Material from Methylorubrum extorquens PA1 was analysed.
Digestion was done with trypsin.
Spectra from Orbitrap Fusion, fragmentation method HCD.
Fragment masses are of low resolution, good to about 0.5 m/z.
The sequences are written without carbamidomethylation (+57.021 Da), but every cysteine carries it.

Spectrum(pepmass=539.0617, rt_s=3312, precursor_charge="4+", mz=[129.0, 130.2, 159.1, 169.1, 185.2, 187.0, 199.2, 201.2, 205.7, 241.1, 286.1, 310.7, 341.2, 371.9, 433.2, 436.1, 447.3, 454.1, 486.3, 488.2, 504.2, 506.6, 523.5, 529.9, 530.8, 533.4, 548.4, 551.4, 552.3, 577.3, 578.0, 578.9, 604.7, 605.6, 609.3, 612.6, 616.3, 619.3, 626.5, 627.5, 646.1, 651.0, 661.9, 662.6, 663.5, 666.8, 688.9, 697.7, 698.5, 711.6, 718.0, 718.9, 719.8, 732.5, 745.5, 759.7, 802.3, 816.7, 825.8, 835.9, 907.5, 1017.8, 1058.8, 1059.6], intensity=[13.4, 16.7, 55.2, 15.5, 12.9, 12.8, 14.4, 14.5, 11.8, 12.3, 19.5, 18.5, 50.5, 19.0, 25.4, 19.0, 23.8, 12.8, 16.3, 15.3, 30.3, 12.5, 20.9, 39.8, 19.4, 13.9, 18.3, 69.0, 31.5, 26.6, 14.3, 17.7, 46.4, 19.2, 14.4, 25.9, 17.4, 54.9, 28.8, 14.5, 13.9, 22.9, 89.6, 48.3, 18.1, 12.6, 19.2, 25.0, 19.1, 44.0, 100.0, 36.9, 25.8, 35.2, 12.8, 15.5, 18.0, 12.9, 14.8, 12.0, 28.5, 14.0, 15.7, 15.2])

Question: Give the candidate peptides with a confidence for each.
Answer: ARLPLPAPAAHGVAVLDAGGTAK (0.99)

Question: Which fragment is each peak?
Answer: 129.0: y1-H2O; 130.2: y1-NH3; 201.2: y2-NH3; 341.2: b3; 433.2: y5; 486.3: y6-H2O; 504.2: y6; 529.9: y12++; 533.4: b5-H2O; 548.4: b11++; 551.4: b5; 552.3: b5 M+1; 577.3: b12++; 612.6: b20+++; 619.3: y7; 626.5: b13++; 661.9: b14++; 711.6: b15++; 718.0: y16++; 732.5: y8; 802.3: y18++; 825.8: b17++; 907.5: y20++

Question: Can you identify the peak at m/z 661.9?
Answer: The peak at m/z 661.9 is the ion b14++, which here means the first 14 residues (ARLPLPAPAAHGVA), charge 2+.